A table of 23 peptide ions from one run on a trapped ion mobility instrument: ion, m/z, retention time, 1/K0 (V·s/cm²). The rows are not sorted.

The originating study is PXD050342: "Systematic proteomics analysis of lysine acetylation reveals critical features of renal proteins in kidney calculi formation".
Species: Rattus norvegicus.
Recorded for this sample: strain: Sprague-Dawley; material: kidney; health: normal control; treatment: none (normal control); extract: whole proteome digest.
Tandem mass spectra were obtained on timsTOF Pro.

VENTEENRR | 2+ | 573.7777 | 5.3 min | 0.881
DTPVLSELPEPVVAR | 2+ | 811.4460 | 70.0 min | 1.077
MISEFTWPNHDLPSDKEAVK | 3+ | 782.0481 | 51.9 min | 0.983
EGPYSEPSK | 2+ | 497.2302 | 8.8 min | 0.856
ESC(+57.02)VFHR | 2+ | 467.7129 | 9.9 min | 0.832
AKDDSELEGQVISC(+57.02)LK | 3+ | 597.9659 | 45.4 min | 0.907
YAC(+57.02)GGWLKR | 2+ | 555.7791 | 22.0 min | 0.944
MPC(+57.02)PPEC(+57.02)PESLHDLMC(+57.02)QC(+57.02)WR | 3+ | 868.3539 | 67.8 min | 1.024
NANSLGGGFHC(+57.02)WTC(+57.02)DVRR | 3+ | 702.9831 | 35.4 min | 0.956
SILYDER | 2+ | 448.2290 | 22.2 min | 0.839
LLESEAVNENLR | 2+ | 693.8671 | 34.2 min | 1.007
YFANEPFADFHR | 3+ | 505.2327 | 49.7 min | 0.833
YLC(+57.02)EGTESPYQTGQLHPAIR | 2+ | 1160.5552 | 40.0 min | 1.283
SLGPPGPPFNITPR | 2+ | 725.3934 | 62.5 min | 1.007
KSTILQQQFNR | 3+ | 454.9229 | 22.4 min | 0.778
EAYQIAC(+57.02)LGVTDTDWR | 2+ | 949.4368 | 66.6 min | 1.154
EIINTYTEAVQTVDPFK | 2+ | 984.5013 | 77.6 min | 1.213
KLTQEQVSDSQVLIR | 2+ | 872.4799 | 31.9 min | 1.102
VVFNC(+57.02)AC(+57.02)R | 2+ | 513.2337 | 18.1 min | 0.839
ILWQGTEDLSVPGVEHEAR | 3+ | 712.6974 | 61.7 min | 1.024
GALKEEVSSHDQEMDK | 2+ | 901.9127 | 10.9 min | 1.135
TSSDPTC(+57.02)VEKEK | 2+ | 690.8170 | 7.8 min | 0.996
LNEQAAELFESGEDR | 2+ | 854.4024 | 47.5 min | 1.085